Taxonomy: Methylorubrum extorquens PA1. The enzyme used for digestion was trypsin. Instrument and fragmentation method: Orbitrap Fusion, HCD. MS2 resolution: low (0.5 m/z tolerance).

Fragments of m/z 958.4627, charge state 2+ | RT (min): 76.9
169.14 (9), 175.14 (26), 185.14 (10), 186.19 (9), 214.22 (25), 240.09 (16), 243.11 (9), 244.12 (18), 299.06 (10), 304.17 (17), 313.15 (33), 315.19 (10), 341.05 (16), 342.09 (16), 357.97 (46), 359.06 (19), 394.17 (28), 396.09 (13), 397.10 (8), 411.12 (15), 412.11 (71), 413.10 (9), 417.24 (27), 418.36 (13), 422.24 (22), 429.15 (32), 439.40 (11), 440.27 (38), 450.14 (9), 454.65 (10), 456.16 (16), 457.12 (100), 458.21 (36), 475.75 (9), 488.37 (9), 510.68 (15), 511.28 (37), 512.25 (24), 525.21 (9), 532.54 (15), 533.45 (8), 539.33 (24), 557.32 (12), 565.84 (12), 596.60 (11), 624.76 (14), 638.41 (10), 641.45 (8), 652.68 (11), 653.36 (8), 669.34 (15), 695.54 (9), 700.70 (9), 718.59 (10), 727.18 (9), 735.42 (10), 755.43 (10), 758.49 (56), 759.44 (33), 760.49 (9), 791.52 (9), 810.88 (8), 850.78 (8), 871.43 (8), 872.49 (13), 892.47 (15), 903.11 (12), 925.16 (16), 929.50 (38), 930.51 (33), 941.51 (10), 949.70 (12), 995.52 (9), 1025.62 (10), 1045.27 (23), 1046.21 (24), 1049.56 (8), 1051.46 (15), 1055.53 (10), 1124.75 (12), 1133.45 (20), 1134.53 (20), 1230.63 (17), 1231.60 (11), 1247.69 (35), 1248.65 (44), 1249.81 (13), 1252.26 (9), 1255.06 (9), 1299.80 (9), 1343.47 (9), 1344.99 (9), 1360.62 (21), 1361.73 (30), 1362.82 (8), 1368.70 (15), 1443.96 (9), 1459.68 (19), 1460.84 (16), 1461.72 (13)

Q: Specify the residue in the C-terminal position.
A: The residue is arginine (R).

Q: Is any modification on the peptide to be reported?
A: No.

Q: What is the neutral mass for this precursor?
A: (m/z − 1.00728) × 2 = 1914.911 Da.

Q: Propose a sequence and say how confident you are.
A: DGANVVLNGFGNPEDIER [99%]

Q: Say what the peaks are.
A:
ion	m/z
y1 +R	175.14
y2 +E	304.17
y3 +I	417.24
y6 +PED	758.49
y7 +N	872.49
y8 +G	929.50
y10 +GF	1133.45
y11 +N	1247.69
y12 +L	1360.62
y13 +V	1459.68
b3 +DGA	244.12
b4 +N	357.97
b5 +V	457.12
b7 +VL	669.34
b17++	871.43
b4-NH3	341.05
b5-NH3	440.27
b6-NH3	539.33
a5	429.15
a7	641.45
a8	755.43
precursor-H2O++	949.70
b5 isotope	458.21
y6 isotope	759.44
y13 isotope	1460.84

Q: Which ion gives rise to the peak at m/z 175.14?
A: For m/z 175.14, the assignment is y1: the last residue (R), charge 1+.

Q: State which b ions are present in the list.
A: b3, b4, b5, b7 and b17.

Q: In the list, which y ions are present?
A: y1, y2, y3, y6, y7, y8, y10, y11, y12 and y13.